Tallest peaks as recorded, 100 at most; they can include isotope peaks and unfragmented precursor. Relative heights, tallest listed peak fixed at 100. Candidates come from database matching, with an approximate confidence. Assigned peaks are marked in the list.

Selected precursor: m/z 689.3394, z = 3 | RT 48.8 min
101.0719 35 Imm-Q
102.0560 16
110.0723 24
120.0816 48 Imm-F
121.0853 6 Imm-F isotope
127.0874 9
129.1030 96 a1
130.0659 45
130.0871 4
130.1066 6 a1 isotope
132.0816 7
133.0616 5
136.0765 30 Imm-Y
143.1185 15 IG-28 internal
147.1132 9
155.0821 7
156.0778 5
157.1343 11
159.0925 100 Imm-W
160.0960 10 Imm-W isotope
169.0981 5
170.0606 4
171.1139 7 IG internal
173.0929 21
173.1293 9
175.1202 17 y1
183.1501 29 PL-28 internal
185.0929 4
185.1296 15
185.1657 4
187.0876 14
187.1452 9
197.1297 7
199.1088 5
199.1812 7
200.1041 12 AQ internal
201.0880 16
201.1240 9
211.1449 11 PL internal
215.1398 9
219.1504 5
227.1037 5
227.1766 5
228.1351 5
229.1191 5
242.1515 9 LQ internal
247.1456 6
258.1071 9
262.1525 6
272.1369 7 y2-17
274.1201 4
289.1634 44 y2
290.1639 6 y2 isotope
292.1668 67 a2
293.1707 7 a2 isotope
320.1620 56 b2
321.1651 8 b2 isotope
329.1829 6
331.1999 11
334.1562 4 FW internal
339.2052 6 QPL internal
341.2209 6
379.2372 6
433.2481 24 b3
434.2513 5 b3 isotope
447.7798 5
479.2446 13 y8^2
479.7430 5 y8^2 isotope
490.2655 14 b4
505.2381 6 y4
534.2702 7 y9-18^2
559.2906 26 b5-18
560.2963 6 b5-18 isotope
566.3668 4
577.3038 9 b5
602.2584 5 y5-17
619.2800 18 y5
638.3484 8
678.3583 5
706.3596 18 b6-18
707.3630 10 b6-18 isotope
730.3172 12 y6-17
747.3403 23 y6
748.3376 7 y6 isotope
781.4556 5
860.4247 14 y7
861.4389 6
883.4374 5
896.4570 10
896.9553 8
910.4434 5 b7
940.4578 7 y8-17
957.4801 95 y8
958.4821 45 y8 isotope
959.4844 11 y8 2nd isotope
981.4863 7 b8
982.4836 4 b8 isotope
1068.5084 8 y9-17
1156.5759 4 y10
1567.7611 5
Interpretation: (cam)-VYIGSFWAQPLQNTDNR
Certainty: very likely, 90%
Calculated monoisotopic mass: 2065.0017 Da
Backbone bonds with an ion: 13 of 16
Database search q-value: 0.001
From protein: EH domain-containing protein 4 (EHD4, Q9H223)
Precursor neutral mass: 2064.996 Da
Order not fixed by the main ion series: V1-Y2, F6-W7, T14-D15

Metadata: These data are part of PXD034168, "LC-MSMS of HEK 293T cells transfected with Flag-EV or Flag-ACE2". Source organism: Homo sapiens. Recorded for this sample: strain: HEK293T; material: cell lysate; genotype: Flag empty vector; treatment: bait: none (Flag empty vector control); extract: anti-FLAG M2 immunoprecipitation, whole gel lane. Digested with trypsin. The instrument in this experiment was Q Exactive HF; ions were fragmented by HCD.